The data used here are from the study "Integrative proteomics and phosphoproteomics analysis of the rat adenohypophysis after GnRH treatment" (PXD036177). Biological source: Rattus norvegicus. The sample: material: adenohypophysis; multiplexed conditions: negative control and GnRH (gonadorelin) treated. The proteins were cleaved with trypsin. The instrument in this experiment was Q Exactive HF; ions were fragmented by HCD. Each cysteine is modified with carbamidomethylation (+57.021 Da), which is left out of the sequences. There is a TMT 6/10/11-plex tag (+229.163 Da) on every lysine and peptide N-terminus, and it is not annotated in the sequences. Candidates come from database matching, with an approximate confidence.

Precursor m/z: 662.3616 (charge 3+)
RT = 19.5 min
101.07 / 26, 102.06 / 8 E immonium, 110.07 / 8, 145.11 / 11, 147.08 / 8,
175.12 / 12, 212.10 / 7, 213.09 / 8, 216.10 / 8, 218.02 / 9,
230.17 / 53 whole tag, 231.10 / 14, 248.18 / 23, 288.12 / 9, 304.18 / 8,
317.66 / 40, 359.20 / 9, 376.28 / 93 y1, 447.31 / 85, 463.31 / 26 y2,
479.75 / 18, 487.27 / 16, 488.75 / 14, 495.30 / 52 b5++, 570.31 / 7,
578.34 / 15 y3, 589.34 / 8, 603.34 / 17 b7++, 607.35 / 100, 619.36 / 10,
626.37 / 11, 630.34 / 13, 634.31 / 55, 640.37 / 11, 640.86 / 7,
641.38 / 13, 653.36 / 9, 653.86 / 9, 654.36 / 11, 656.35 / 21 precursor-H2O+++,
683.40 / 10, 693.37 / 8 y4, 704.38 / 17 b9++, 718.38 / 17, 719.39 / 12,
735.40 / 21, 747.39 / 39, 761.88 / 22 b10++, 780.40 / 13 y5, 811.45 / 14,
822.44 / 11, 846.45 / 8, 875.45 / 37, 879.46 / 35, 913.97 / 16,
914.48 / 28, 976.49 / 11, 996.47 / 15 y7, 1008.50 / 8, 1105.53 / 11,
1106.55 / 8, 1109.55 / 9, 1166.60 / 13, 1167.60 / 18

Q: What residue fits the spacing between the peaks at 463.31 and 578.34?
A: gap=115.03; residue=aspartate (D); residue mass=115.03

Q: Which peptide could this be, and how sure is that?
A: KSLSDSESDDSK (confidence 0.99)
Probable co-eluting peptide: QEM(+15.99)LQTEGSQCAK, charge 3, m/z 662.00; its peaks: y2 447.31, b2 487.27, y3 607.35, b3 634.31, y4 735.40, b4 747.39, y5 822.44, b5 875.45, y6 879.46, b6 976.49, y7 1008.50, y8 1109.55